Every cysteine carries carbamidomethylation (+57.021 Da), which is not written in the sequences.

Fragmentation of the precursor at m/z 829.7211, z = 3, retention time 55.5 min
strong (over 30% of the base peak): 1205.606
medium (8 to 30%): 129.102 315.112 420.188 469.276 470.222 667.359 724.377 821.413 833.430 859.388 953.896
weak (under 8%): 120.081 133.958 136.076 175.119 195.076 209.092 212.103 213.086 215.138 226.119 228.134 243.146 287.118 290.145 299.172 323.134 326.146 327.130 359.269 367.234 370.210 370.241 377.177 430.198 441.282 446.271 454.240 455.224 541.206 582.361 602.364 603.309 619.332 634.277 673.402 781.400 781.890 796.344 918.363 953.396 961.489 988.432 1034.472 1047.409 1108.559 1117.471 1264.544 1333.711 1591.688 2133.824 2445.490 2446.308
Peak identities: {"175.119": "y(1) +R", "290.145": "y(2) +N(+0.98)", "377.177": "y(3) +S", "634.277": "y(5) +EQ", "859.388": "y(7) +PQ", "430.198": "y(7)(2+)", "988.432": "y(8) +E", "1117.471": "y(9) +E", "1264.544": "y(10) +F", "1591.688": "y(13) +PET", "796.344": "y(13)(2+)", "953.396": "y(16)(2+) +PGC", "299.172": "b(4)", "469.276": "b(6) +VA", "582.361": "b(7) +I", "1205.606": "b(13)-H2O", "441.282": "a(6)", "226.119": "int. PQ", "228.134": "int. GVA", "315.112": "int. PGC", "541.206": "int. PGCPE", "120.081": "immonium F", "953.896": "y(16)(2+) isotope"}
Possible identities:
  GALGVAIPGCPETFEEPQEQSN(+0.98)R [98%]
Molecular formula: C105H163N29O39S; Calculated mass: 2486.1384 Da; Mass error: +1.2 ppm; Cleavages seen: 12 of 22; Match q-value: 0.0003; From protein: Glycinin G4 (GY4, P02858); Taxon: Glycine max; Neutral mass: 2486.141 Da

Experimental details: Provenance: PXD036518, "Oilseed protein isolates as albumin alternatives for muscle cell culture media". Sample conditions: organism: Glycine max; material: soybean protein isolate; extract: alkaline extraction, acid precipitation, soluble at pH 7.2, ultrafiltration 3 kDa. Protein cleavage by trypsin. Spectra were recorded on Orbitrap Exploris 480 using HCD fragmentation.